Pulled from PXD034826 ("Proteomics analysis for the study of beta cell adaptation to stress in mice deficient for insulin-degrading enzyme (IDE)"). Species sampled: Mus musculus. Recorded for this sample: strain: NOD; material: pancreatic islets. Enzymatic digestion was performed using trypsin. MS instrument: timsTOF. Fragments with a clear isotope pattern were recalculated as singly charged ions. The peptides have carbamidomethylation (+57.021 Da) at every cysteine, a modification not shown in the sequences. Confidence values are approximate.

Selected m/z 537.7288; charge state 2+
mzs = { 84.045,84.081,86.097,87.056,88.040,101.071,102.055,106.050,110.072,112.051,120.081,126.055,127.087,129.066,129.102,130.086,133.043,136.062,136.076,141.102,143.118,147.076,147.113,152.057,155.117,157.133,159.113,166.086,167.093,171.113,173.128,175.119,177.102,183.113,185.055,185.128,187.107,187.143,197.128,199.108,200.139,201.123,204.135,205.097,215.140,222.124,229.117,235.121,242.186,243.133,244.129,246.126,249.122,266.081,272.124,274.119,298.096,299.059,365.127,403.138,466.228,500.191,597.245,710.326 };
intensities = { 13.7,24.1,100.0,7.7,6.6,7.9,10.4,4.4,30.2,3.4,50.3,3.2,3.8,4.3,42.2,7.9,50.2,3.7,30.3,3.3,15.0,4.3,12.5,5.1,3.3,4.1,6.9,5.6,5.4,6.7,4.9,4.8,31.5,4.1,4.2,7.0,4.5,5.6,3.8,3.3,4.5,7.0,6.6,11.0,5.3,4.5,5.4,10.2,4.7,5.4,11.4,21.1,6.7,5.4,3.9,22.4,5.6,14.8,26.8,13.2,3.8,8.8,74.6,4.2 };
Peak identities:
m/z 106.050: y_1
m/z 266.081: y_2
m/z 403.138: y_3
m/z 500.191: y_4
m/z 597.245: y_5
m/z 710.326: y_6
m/z 205.097: b_2
m/z 365.127: b_3
m/z 88.040: y_1-H2O
m/z 177.102: a_2
m/z 246.126: internal-CL-CO
m/z 274.119: internal-CL
m/z 298.096: internal-HC
m/z 86.097: imm L/I
m/z 110.072: imm H
m/z 120.081: imm F
m/z 133.043: imm C(cam)
Candidate sequences:
1. GFCLPPHCS: near certain
Modified residues: only the fixed ones | Precursor mass error: +0.7 ppm | Cleavages seen: 7 of 8 | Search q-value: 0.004 | Source protein: Creatine kinase B-type (Ckb, Q04447) | Neutral mass: 1073.443 Da | Order not fixed by the main ion series: G1-F2